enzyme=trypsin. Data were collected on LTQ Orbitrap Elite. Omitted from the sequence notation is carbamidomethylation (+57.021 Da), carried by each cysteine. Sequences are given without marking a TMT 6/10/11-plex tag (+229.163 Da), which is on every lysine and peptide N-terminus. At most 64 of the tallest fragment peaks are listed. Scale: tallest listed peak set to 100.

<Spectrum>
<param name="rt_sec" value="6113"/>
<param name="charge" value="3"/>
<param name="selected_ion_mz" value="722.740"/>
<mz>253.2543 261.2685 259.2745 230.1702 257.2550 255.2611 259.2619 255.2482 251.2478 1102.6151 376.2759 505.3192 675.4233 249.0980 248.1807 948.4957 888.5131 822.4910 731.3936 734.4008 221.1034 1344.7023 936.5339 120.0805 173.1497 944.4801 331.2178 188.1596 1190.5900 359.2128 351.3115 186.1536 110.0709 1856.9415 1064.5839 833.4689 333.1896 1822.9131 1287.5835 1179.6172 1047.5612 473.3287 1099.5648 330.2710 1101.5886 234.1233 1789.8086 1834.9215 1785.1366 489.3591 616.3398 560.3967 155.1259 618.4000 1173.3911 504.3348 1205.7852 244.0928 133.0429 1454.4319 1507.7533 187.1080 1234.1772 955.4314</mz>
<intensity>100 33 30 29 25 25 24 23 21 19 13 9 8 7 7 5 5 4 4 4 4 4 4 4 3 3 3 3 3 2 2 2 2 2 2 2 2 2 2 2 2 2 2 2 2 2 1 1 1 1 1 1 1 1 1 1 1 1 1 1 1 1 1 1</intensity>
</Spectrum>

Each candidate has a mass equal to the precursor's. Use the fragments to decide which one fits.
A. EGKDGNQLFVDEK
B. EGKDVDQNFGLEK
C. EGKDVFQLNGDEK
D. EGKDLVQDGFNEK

Answer: B
Count the b and y ions that match: 4 for A, 12 for B, 5 for C and 4 for D.

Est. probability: 0.99
Peaks accounted for:
* 376.2759 = y1
* 505.3192 = y2
* 618.4000 = y3
* 675.4233 = y4
* 822.4910 = y5
* 936.5339 = y6
* 1064.5839 = y7
* 1179.6172 = y8
* 359.2128 = b1
* 888.5131 = b4
* 1102.6151 = b6
* 1344.7023 = b8
* 1047.5612 = y7-NH3
* 331.2178 = a1
* 120.0805 = F immonium
* 230.1702 = whole tag